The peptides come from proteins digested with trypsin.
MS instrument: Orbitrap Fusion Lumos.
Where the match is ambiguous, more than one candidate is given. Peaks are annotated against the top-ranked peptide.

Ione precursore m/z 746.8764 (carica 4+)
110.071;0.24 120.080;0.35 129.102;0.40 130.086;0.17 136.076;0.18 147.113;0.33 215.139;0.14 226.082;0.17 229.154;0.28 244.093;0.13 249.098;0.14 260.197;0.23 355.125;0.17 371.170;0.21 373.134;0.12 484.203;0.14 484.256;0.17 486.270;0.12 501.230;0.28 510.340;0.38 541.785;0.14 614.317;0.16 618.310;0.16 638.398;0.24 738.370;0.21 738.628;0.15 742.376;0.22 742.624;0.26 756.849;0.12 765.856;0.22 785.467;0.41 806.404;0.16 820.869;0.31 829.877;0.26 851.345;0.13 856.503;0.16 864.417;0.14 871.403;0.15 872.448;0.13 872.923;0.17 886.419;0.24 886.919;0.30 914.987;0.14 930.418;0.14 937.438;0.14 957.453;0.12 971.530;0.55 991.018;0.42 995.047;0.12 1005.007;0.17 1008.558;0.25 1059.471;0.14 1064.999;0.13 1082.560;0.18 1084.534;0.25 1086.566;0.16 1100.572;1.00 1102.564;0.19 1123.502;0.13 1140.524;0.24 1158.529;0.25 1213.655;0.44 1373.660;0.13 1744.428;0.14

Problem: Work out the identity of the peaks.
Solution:
147.113  y1 +K
260.197  y2 +L
510.340  y4 +HL
638.398  y5 +Q
785.467  y6 +F
856.503  y7 +A
971.530  y8 +D
486.270  y8++
1100.572  y9 +E
1213.655  y10 +I
244.093  b2 +EN
373.134  b3 +E
930.418  b8
1158.529  b10 +EV
765.856  b13++ +KED
829.877  b14++ +Q
886.419  b15++ +I
1064.999  b18++ +IED
871.403  b22+++
129.102  y1-H2O
130.086  y1-NH3
1082.560  y9-H2O
541.785  y9-H2O++
226.082  b2-H2O
355.125  b3-H2O
1140.524  b10-H2O
756.849  b13-H2O++
820.869  b14-H2O++
742.376  p-H2O++++
742.624  p-NH3++++
501.230  internal KEDQ
110.071  immonium H
120.080  immonium F
886.919  b15++ isotope

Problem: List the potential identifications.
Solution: ENESNKIDEVKEDQIIEDAFQHLLK
Chance of being right: 99%

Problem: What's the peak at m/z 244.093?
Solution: The annotation at m/z 244.093 is b2, which stands for the first 2 residues (EN), charge 1+.

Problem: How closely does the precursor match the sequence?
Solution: The error is -0.3 ppm, given a calculated m/z of 746.8766.

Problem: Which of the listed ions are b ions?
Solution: b2, b3, b8, b10, b13, b14, b15, b18 and b22.

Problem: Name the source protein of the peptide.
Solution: GTP pyrophosphokinase (CTM50_06790, A0A2D3NBN9), residues 4 to 28 (not unique: other genes encoding it, 12).